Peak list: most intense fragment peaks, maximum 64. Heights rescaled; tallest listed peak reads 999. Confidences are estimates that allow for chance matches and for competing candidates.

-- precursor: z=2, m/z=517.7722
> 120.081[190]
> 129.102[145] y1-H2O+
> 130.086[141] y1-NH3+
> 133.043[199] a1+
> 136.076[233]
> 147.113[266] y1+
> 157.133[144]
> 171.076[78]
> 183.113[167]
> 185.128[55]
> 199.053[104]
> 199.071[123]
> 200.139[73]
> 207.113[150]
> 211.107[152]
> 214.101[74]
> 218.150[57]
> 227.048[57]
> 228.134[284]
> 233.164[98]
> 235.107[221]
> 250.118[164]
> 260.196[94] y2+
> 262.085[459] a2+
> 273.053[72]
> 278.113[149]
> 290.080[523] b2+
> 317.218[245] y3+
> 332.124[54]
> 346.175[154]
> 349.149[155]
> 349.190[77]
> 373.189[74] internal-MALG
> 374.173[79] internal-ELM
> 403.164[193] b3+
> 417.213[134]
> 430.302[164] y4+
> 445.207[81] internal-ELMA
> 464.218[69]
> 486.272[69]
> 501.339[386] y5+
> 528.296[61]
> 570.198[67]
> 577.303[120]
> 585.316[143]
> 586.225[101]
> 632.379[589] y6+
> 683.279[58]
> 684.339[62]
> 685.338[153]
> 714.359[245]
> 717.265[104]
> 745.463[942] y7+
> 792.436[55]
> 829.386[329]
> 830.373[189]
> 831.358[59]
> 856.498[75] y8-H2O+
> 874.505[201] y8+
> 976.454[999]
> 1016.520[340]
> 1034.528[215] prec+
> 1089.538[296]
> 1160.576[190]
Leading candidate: C(+57.02)ELMALGLK (99%)
PTMs: carbamidomethylation on C1 | Precursor mass error: -0.2 ppm | Matched intensity: 42% | Measured neutral mass: 1033.530 Da

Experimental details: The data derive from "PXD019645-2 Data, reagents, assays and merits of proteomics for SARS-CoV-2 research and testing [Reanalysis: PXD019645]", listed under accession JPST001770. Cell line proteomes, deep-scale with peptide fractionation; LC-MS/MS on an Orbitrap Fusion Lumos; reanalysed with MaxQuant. The protein sample was treated with trypsin for digestion. MS instrument: Orbitrap Fusion Lumos.